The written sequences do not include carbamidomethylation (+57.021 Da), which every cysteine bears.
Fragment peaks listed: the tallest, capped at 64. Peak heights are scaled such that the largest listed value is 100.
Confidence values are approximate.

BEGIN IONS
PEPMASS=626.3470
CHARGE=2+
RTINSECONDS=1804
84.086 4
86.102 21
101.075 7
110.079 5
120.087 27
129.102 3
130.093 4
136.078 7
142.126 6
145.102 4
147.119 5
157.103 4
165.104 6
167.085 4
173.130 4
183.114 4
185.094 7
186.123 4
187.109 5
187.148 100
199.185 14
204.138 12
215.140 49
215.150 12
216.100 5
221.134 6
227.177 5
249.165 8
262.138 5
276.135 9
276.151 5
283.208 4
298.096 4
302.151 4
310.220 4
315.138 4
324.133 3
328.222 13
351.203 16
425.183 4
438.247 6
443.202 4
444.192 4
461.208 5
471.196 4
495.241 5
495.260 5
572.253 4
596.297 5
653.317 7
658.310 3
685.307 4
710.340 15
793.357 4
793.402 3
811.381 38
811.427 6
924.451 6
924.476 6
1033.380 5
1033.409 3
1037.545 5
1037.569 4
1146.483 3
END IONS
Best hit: TILITGGTGSFGK
Chance of being right: 99%
Molecular formula: C56H94N14O18
Monoisotopic mass: 1250.6871 Da
Error: -6.1 ppm
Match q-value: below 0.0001
Protein: UDP-N-acetylglucosamine 4,6-dehydratase (inverting) (pseB, O25511)
Species: Helicobacter pylori
Observed mass: 1250.679 Da
Peak labels: y2 204.138, y3 351.203, y4 438.247, y5 495.260, y6 596.297, y7 653.317, y8 710.340, y9 811.381, y10 924.476, y11 1037.569, b2 215.140, b3 328.222, y1-H2O 129.102, y2-H2O 186.123, y2-NH3 187.109, y9-H2O 793.402, b3-H2O 310.220, a2 187.148, int(IL-CO) 199.185, int(TGG) 216.100, int(IL) 227.177

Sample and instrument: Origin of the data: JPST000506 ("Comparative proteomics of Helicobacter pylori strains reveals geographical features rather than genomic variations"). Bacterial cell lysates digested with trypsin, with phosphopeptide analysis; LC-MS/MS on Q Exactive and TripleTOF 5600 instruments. Sample conditions: organism: Helicobacter pylori. Enzyme used for proteolysis: trypsin.